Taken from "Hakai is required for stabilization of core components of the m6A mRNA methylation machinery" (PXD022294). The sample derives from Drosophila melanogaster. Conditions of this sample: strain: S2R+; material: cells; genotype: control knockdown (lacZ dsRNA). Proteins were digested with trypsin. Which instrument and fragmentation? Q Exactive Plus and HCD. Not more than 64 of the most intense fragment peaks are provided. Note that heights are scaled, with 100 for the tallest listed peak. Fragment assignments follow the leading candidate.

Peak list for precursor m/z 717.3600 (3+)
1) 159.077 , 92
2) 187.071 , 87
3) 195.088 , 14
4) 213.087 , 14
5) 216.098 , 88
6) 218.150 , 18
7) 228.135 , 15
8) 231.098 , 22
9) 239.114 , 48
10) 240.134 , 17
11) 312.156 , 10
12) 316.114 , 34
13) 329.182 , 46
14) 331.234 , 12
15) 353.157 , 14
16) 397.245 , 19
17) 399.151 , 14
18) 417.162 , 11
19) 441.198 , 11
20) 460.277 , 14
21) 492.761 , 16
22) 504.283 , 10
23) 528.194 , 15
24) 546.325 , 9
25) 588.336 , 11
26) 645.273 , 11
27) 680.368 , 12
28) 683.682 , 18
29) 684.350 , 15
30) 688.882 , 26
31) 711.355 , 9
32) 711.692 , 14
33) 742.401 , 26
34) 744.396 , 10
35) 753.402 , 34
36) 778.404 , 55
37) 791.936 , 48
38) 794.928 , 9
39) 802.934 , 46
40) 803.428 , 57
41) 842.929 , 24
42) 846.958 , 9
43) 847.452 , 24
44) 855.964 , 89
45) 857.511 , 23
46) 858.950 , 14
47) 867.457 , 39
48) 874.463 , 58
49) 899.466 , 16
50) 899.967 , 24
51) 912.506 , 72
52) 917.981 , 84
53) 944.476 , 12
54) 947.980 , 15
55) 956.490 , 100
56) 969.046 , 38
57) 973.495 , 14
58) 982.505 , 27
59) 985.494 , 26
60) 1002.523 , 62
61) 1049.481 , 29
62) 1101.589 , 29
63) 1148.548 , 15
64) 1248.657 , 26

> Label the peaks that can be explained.
218.150 [y2], 331.234 [y3], 460.277 [y4], 588.336 [y5], 803.428 [y7], 874.463 [y8], 1002.523 [y9], 1101.589 [y10], 1248.657 [y11], 688.882 [y12^2], 753.402 [y13^2], 802.934 [y14^2], 867.457 [y15^2], 917.981 [y16^2], 982.505 [y17^2], 187.071 [b2], 316.114 [b3], 417.162 [b4], 645.273 [b6], 1049.481 [b9], 1148.548 [b10], 985.494 [y9-NH3], 492.761 [y9-H2O^2], 680.368 [y12-NH3^2], 744.396 [y13-H2O^2], 858.950 [y15-NH3^2], 973.495 [y17-H2O^2], 399.151 [b4-H2O], 528.194 [b5-H2O], 159.077 [a2], 711.355 [precursor-H2O^3], 213.087 [ET-H2O internal], 216.098 [NT internal], 228.135 [VQ internal], 231.098 [ET internal], 504.283 [VEKF internal], 711.692 [precursor-H2O^3 iso1]

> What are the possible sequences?
DAETEVEKFVQANTQELAK [secure, 99%]

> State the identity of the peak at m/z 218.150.
The ion y2 gives the peak at m/z 218.150; it corresponds to the last 2 residues (AK), charge 1+.

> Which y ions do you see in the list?
y2, y3, y4, y5, y7, y8, y9, y10, y11, y12, y13, y14, y15, y16 and y17.